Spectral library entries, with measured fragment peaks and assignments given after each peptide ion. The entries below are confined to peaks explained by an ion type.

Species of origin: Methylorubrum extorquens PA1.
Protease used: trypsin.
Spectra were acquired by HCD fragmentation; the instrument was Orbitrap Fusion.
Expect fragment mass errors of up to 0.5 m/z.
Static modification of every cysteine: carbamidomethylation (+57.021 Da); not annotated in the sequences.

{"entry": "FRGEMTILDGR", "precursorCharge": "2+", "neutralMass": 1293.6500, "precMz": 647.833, "Mz": [175.1, 232.1, 276.1, 286.2, 287.0, 304.2, 330.2, 344.1, 460.3, 473.2, 573.4, 639.0, 674.5, 805.5, 835.5, 991.6, 992.6, 1063.6, 1064.6], "relInt": [7, 100, 14, 8, 13, 10, 5, 5, 5, 6, 5, 21, 4, 8, 6, 24, 6, 84, 19], "ann": ["y1", "y2", "a2", "b2-18", "b2-17 or y5^2", "b2", "y3-17", "b3-17", "y4", "b4-17", "y5", "prec-18^2", "y6", "y7", "b7", "y9", "y9+i", "b9", "b9+i"]}
Probability correct: 99%